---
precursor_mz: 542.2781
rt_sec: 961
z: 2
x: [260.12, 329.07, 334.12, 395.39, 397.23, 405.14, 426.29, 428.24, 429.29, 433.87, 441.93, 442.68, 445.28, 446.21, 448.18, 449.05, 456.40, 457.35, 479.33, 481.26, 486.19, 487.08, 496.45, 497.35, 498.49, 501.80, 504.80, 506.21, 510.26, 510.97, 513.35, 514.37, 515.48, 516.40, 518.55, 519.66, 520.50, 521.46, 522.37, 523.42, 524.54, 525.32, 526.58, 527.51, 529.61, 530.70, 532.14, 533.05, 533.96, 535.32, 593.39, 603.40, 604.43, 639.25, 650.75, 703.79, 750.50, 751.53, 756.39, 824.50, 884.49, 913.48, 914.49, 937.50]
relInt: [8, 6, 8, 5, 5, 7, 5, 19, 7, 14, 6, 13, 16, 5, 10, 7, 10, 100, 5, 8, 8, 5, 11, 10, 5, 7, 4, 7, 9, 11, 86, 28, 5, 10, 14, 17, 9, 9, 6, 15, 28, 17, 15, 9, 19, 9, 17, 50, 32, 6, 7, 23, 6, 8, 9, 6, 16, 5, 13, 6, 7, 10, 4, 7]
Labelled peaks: 457.35 (y8++); 533.05 (parent-H2O++); 603.40 (y6); 428.24 (y4-NH3); 750.50 (y7); 445.28 (y4); 516.40 (y5); 913.48 (y8); 334.12 (b3); 260.12 (y2); 639.25 (b6); 481.26 (b4); 937.50 (b9); 429.29 (y4-NH3 isotope); 824.50 (b8); 604.43 (y6 isotope); 446.21 (y4 isotope); 751.53 (y7 isotope); 914.49 (y8 isotope)
Interpretation: GLYM[Oxidation]SAGQLK (secure)
PTMs: oxidation on M4 | Molecular formula: C47H78N12O15S | Calculated mass: 1082.5430 Da | Precursor mass error: -1.3 ppm | Bonds covered: 7 of 9 | Protein: Pyruvate dehydrogenase E1 component subunit beta (Tb03.30P12.440, Q57ZD2) | Residues whose order the peaks leave open: G1-L2, G7-Q8

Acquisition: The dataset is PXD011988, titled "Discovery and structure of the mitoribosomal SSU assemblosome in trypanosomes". Organism of origin: Trypanosoma brucei brucei TREU927. The sample: strain: TREU927; material: affinity-purified mitoribosomal small subunit assembly intermediate. Proteolysis was carried out with trypsin. Recorded on LTQ Orbitrap Elite. Fragment masses are of low resolution, good to about 0.5 m/z.